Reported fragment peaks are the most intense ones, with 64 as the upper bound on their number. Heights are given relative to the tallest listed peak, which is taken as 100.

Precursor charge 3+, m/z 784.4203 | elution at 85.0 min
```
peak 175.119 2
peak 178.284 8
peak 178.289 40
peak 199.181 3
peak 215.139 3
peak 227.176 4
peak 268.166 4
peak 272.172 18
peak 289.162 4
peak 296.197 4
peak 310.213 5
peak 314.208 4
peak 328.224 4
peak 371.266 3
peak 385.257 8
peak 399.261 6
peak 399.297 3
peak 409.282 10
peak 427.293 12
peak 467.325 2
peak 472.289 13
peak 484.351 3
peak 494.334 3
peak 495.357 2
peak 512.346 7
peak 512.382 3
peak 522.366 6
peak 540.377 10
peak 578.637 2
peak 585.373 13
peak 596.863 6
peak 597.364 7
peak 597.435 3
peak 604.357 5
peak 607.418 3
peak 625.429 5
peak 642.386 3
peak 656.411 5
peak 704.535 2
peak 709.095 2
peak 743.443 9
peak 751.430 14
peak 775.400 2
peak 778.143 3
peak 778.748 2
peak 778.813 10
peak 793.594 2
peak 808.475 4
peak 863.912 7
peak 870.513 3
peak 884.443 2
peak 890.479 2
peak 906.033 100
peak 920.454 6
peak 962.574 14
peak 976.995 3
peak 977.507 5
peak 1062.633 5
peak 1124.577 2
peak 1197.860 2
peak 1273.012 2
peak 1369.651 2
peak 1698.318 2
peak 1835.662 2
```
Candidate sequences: {"ATLLLLGMGLDEFSM(ox)SAISIPR": "99%"}
Mass error: +4.9 ppm; Intensity explained: 34%; Source protein: Phosphoenolpyruvate-protein phosphotransferase (ptsI, P08839); Position in protein: 511-532
Peak annotations: y1 (175.119) | b3-H2O (268.166) | y2 (272.172) | int. ISI-H2O (296.197) | int. TLL-H2O (310.213) | int. ISI (314.208) | int. TLL (328.224) | a4 (371.266) | y3 (385.257) | b4 (399.261) | y4 (472.289) | a5 (484.351) | b5-H2O (494.334) | b5 (512.346) | y5 (585.373) | a6 (597.435) | b6-H2O (607.418) | b6 (625.429) | y6 (656.411) | y7 (743.443) | precursor-NH3^3+ (778.748) | y16^2+ (863.912) | b9 (870.513) | y8 (890.479) | y17^2+ (920.454) | y18^2+ (976.995) | y9 (977.507) | y10 (1124.577)

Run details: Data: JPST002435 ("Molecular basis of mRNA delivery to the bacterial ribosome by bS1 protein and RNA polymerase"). Sample origin: Escherichia coli. Proteolysis was carried out with trypsin. Setup: Orbitrap Fusion Lumos, HCD.